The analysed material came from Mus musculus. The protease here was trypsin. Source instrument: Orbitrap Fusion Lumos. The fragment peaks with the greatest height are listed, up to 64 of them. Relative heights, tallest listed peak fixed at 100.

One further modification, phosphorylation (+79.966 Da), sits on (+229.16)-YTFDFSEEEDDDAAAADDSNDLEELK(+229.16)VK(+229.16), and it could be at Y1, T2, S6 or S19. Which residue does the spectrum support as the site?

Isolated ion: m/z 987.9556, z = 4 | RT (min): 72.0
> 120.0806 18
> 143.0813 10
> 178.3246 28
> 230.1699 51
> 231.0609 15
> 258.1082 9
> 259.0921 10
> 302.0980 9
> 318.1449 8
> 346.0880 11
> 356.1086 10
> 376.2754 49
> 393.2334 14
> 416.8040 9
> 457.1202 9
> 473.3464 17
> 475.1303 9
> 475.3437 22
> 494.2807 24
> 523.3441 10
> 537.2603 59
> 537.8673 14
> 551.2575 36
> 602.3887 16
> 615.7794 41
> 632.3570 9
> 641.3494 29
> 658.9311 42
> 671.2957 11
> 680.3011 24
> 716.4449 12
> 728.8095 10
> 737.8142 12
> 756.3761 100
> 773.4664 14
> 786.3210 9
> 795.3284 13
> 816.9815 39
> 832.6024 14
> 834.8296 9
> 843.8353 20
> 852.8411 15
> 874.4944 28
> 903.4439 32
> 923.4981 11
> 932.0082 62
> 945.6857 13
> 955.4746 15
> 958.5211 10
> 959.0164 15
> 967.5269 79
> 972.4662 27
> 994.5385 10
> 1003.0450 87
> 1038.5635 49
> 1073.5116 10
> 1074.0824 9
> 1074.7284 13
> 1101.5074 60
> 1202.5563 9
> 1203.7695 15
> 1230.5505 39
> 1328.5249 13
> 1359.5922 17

On the basis of b3 at 641.3494, b4 at 756.3761 and b5 at 903.4439, the site that fits is S6, not T2. b3 at 641.3494, b4 at 756.3761 and b5 at 903.4439 can be matched with the modification on S6, but not with it on Y1. Ion(s) y12^2+ at 932.0082, y13^2+ at 967.5269 and y14^2+ at 1003.0450: match for S6, no match for S19. The site is S6, and the peptide is written (+229.16)-YTFDFS(+79.97)EEEDDDAAAADDSNDLEELK(+229.16)VK(+229.16).

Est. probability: 0.99
Fragment annotation:
mz,ion
376.2754,y1 +K(+229.16)
475.3437,y2 +V
832.6024,y3 +K(+229.16)
416.8040,y3^2+
945.6857,y4 +L
473.3464,y4^2+
1074.7284,y5 +E
537.8673,y5^2+
1203.7695,y6 +E
602.3887,y6^2+
658.9311,y7^2+ +L
716.4449,y8^2+ +D
773.4664,y9^2+ +N
816.9815,y10^2+ +S
874.4944,y11^2+ +D
932.0082,y12^2+ +D
967.5269,y13^2+ +A
1003.0450,y14^2+ +A
1038.5635,y15^2+ +A
1074.0824,y16^2+ +A
393.2334,b1 +(+229.16)-Y
494.2807,b2 +T
641.3494,b3 +F
756.3761,b4 +D
903.4439,b5 +F
1328.5249,b8 +S(+79.97)EE
923.4981,y12-17^2+
958.5211,y13-18^2+
959.0164,y13-17^2+
994.5385,y14-17^2+
972.4662,b6-98
1101.5074,b7-98
1230.5505,b8-98
1359.5922,b9-98
143.0813,int. AA
231.0609,int. DD
258.1082,int. DAA
259.0921,int. EE
302.0980,int. DDA
346.0880,int. DDD
475.1303,int. EDDD
120.0806,F immonium
230.1699,intact tag